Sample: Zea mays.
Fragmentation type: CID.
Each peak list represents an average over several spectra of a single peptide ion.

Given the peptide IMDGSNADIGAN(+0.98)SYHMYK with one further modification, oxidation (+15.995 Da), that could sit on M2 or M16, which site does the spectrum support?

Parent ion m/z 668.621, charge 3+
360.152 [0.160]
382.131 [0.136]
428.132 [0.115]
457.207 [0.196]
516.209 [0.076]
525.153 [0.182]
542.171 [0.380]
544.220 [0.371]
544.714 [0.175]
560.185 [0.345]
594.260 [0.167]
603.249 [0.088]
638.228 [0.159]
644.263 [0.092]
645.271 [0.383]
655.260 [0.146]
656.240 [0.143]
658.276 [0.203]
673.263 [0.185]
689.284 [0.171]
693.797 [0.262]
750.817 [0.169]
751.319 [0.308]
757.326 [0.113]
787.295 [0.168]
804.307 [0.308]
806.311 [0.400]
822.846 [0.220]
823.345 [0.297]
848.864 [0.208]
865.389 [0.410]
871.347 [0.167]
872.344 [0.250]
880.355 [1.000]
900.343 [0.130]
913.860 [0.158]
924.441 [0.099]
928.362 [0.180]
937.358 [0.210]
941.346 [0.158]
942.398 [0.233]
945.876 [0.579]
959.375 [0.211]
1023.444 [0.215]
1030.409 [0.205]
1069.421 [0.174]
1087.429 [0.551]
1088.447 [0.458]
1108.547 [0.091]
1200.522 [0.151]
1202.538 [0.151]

Modification at M16 explains y9^2 at 544.220, y16^2 at 880.355 and y9 at 1087.429; modification at M2 does not. Localized to M16: IMDGSNADIGAN(+0.98)SYHM(+15.99)YK.

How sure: 99%
Ion assignments: y3 +M(+15.99)YK = 457.21; y4 +H = 594.26; y5 +Y = 757.33; y7 +N(+0.98)S = 959.38; y8 +A = 1030.41; y9 +G = 1087.43; y9^2 = 544.22; y10 +I = 1200.52; y11^2 +D = 658.28; y12^2 +A = 693.80; y13^2 +N = 750.82; y15^2 +GS = 822.85; y16^2 +D = 880.36; y17^2 +M = 945.88; b3 +IMD = 360.15; b7 = 689.28; b8 +D = 804.31; y9-64 = 1023.44; y9-18 = 1069.42; y16-18^2 = 871.35; y17-17^2 = 937.36; b8-17 = 787.30; y9^2 13C = 544.71; y15^2 13C = 823.35; y9 13C = 1088.45